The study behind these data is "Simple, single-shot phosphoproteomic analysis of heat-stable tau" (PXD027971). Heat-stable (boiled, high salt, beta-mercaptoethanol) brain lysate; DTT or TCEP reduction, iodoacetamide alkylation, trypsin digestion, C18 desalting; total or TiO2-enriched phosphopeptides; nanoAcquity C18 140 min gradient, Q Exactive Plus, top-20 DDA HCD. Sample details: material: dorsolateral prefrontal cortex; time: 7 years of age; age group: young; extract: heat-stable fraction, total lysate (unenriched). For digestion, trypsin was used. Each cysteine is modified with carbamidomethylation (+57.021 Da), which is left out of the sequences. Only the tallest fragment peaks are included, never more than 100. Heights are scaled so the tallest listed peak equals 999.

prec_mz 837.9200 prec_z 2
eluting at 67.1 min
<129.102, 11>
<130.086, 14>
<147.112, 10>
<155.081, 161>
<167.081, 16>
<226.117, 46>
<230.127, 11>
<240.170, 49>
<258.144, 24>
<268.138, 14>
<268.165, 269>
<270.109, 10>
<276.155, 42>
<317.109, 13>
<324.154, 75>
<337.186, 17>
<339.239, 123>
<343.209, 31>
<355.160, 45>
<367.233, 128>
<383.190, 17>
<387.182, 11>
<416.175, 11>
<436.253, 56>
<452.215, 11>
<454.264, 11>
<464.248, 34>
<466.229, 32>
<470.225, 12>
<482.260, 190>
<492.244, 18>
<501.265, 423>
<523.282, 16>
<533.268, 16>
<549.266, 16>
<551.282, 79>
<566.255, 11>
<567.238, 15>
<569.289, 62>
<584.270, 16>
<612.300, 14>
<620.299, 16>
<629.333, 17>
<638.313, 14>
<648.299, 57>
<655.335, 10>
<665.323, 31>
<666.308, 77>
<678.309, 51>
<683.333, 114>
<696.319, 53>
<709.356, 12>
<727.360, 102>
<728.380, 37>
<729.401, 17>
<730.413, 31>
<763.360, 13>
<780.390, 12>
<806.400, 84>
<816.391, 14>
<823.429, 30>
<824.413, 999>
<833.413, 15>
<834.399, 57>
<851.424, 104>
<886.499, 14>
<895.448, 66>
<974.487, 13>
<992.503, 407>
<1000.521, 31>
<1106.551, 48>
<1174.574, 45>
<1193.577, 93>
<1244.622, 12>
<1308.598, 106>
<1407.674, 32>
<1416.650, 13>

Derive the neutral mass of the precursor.
It comes to 1673.825 Da, via (m/z − 1.00728) × 2.

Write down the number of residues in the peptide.
Residue count: 16.

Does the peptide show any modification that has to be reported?
Modifications to report: none.

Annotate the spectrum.
147.112 y1 +K; 276.155 y2 +E; 501.265 y4 +PQ; 727.360 y6 +PE; 824.413 y7 +P; 895.448 y8 +A; 992.503 y9 +P; 1106.551 y10 +N; 1193.577 y11 +S; 1308.598 y12 +D; 1407.674 y13 +V; 155.081 b2 +PG; 268.165 b3 +L; 367.233 b4 +V; 482.260 b5 +D; 569.289 b6 +S; 683.333 b7 +N; 780.390 b8 +P; 851.424 b9 +A; 1174.574 b12 +PPE; 129.102 y1-H2O; 130.086 y1-NH3; 258.144 y2-H2O; 612.300 y5-H2O; 709.356 y6-H2O; 806.400 y7-H2O; 974.487 y9-H2O; 464.248 b5-H2O; 551.282 b6-H2O; 665.323 b7-H2O; 666.308 b7-NH3; 763.360 b8-NH3; 833.413 b9-H2O; 834.399 b9-NH3; 240.170 a3; 339.239 a4; 454.264 a5; 655.335 a7; 823.429 a9; 226.117 internal PQ; 317.109 internal DSN; 324.154 internal PPE; 355.160 internal EPQ; 416.175 internal VDSN; 452.215 internal PEPQ; 492.244 internal PAPPE; 549.266 internal PPEPQ; 678.309 internal PPEPQE

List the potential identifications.
PGLVDSNPAPPEPQEK
Conf.: 0.99
Close rivals: nothing close

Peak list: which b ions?
b2, b3, b4, b5, b6, b7, b8, b9 and b12.

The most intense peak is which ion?
That's y7 at m/z 824.413, in other words the last 7 residues (PPEPQEK), charge 1+.

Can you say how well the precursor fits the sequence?
The theoretical m/z is 837.9203, which gives an error of -0.4 ppm.

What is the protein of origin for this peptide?
Cytochrome c oxidase copper chaperone COX17 (EGK_11328, G7MKE6, Macaca mulatta), residues 2 to 17; number of other genes with the same peptide: 1.